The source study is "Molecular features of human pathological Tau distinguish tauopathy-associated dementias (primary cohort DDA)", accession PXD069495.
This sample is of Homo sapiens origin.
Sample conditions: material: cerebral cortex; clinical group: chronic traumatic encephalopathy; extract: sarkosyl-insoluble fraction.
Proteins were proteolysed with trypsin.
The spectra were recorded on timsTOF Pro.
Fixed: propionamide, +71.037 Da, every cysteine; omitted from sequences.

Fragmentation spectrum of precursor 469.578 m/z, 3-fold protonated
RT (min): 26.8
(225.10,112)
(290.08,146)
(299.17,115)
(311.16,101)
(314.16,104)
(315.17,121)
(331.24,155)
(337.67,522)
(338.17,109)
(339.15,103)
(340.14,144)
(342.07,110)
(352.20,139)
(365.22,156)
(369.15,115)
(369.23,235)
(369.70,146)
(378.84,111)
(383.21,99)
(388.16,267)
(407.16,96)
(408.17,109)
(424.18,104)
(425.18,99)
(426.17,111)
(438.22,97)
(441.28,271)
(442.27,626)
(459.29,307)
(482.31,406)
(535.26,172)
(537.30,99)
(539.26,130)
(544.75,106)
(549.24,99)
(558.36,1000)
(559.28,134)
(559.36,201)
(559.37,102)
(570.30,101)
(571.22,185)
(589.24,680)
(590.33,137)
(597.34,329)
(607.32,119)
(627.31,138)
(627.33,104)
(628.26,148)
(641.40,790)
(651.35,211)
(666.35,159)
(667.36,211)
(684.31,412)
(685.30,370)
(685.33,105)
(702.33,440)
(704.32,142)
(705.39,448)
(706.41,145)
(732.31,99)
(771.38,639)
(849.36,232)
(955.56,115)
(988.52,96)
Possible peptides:
- YSHNSLM[Oxidation]VQAIK [firm, 99%]
Modified residues: oxidation on M7; Theoretical neutral mass: 1405.7024 Da; Intensity explained: 47%; Bonds covered: 6 of 11; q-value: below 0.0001; Protein: WD repeat-containing protein 7 (WDR7, Q9Y4E6); Protein positions: 669-680; Species: Homo sapiens; Measured neutral mass: 1405.712 Da; Order not shown by the fragments: Y1-H3, N4-S5, A10-K12
Peak assignments:
331.24 → y3
459.29 → y4
558.36 → y5
705.39 → y6
388.16 → b3
589.24 → b5
702.33 → b6
849.36 → b7
425.18 → b7²⁺
442.27 → y4-NH3
641.40 → y6-CH4SO
955.56 → y9-CH4SO
570.30 → y10-NH3²⁺
571.22 → b5-H2O
684.31 → b6-H2O
685.30 → b6-NH3
299.17 → int VQA
315.17 → int NSL
426.17 → int SHNS